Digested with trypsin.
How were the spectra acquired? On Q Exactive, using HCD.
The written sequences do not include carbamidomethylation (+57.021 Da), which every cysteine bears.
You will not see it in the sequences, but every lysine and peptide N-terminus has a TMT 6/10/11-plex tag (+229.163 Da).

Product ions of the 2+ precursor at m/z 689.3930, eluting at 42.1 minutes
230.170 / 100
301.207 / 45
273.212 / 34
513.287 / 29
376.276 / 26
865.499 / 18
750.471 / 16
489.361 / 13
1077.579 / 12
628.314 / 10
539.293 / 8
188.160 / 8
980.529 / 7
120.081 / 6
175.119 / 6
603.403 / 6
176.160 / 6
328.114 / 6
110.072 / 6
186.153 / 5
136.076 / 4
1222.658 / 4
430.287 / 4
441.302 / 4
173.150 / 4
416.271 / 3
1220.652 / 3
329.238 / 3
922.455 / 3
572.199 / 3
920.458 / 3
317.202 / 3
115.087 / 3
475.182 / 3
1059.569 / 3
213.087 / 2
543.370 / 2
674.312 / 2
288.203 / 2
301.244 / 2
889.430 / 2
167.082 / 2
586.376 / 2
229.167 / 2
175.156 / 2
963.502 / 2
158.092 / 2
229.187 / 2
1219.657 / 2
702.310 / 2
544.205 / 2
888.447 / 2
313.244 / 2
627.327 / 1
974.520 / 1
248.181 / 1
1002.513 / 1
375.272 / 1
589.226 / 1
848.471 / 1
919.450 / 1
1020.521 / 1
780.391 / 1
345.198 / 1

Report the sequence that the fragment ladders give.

The 2+ precursor ion, m/z 689.3930, has neutral mass 1376.771 Da.

From the C-terminus, the y series, with water plus one proton (19.018) as its origin:
y1 376.276: +357.258 = K(+229.16)
y2 489.361: +113.085 = L/I
y3 603.403: +114.042 = N
y4 750.471: +147.068 = F
y5 865.499: +115.028 = D
y6 980.529: +115.030 = maybe D
y7 1077.579: +97.050 = P
The last y ion falls 300.20 short of MH+, which corresponds to A with the terminal +229.16

The b ions, taken from the N-terminus, build up from a proton (1.007):
b1 301.207: +300.200 = A with the terminal +229.16
b3 513.287: +212.080 = possibly D + P (order not shown)
b4 628.314: +115.027 = D
b6 889.430: +261.116 = possibly F + N (order not shown)
b7 1002.513: +113.083 = L/I
Step from the final b ion to the whole peptide (MH+ - H2O): 357.26 = K(+229.16)

So far the sequence reads AP(115.030 Da)DFNLK, with masses in place of the unread parts. L stands for leucine or isoleucine, which have the same mass.

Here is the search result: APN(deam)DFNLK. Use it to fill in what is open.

- N(deam): calculated 115.027, observed 115.030
Whole peptide: calculated 1376.771 Da, measured 1376.771.

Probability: 99%
Ions assigned:
ion	m/z
y1 +K	376.28
y2 +L	489.36
y3 +N	603.40
y4 +F	750.47
y5 +D	865.50
y6 +N(deam)	980.53
y7 +P	1077.58
y7++	539.29
b1 +A	301.21
b3 +PN(deam)	513.29
b4 +D	628.31
b6 +FN	889.43
b7 +L	1002.51
y3-NH3	586.38
y5-NH3	848.47
y6-NH3	963.50
y7-H2O	1059.57
a1	273.21
a7	974.52
PN(deam) internal	213.09
PN(deam)D internal	328.11
PN(deam)DF internal	475.18
PN(deam)DFN internal	589.23
PN(deam)DFNL internal	702.31
immonium F	120.08
cleaved tag	230.17